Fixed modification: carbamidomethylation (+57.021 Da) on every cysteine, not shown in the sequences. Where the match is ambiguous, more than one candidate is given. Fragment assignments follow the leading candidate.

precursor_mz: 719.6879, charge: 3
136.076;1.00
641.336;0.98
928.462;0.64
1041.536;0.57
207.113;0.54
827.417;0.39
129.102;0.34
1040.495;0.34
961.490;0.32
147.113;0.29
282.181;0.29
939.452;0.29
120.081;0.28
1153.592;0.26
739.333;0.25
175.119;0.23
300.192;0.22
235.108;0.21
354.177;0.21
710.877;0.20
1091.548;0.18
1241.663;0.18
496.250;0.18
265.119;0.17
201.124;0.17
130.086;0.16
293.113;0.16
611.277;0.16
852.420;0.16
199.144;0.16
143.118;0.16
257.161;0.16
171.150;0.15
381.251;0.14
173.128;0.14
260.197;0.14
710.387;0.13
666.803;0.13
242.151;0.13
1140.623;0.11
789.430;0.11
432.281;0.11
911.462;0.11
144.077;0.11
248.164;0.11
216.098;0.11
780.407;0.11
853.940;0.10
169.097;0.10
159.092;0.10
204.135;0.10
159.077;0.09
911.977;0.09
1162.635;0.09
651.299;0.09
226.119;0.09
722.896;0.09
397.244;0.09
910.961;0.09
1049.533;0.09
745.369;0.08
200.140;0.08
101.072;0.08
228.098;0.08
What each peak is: imm Q at 101.07, imm Y at 136.08, y(1) at 175.12, internal PAG at 226.12, a(2) at 265.12, internal ALP at 282.18, b(2) at 293.11, internal PAGQ at 354.18, y(4) at 496.25, y(5) at 611.28, b(6) at 651.30, y(6) at 739.33, y(14)-NH3^2+ at 745.37, y(7) at 852.42, y(8) at 939.45, y(9) at 1040.50, y(10) at 1153.59
Proposed peptides:
- YESSALPAGQLTSLQDYASR: 0.99
Modifications: none
Formula: C93H145N25O34
Monoisotopic mass: 2156.0386 Da
Error: +1.5 ppm
Share of listed intensity explained: 31%
Cleavages seen: 10 of 19
Source protein: Heat shock protein 75 kDa, mitochondrial (TRAP1, A0A9L0RFV7)
Residues: 510-529
Organism: Equus caballus
Observed mass: 2156.042 Da

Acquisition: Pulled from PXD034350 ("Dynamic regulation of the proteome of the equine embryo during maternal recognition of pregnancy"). The sample under study is from Equus caballus. The sample: material: embryo (conceptus). Enzyme used for proteolysis: trypsin. Measured on Q Exactive HF (HCD).